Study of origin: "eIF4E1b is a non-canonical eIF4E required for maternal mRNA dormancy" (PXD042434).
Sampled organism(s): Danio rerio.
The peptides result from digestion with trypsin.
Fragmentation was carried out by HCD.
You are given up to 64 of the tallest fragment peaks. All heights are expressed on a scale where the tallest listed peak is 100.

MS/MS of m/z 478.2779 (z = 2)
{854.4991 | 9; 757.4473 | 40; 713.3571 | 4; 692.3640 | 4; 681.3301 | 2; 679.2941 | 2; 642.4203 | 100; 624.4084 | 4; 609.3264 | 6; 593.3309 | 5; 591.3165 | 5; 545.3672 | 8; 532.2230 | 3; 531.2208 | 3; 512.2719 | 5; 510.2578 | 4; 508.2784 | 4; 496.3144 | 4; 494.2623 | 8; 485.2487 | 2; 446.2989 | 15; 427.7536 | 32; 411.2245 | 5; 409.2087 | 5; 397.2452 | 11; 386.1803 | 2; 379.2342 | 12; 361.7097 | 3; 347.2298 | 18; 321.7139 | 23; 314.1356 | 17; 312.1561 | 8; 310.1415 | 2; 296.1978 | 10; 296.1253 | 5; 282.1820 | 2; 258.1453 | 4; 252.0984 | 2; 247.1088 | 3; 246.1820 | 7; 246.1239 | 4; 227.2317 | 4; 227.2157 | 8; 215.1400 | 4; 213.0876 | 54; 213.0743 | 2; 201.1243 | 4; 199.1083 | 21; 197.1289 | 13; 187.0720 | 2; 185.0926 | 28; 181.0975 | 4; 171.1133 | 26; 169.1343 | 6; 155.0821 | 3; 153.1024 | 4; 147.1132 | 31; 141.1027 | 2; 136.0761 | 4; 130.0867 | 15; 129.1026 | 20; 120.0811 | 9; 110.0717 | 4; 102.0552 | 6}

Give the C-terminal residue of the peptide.
K, lysine.

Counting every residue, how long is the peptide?
9 residues.

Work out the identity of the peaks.
y6 642.42; internal PD 213.09; y7 757.45; y8^2+ 427.75; y1 147.11; internal PD-CO 185.09; a2 171.11; y6^2+ 321.71; b2 199.11; y1-H2O 129.10; y3 347.23; b3 314.14; y4 446.30; y1-NH3 130.09; internal PV 197.13; internal PVVT 397.25; internal PVV 296.20; y8 854.50; internal DPV 312.16; y5 545.37; y2 246.18; b6 609.33; internal PV-CO 169.13; internal PDPV 409.21; b3-H2O 296.13; internal DPVV 411.22; b6-H2O 591.32; b2-H2O 181.10; y6-H2O 624.41; internal PVVTV 496.31; b5 510.26; b7-H2O 692.36; internal VT 201.12; internal PDPVV 508.28; y4-NH3^2+ 215.14; internal PDP 310.14

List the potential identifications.
TPDPVVTVK
ID confidence: near certain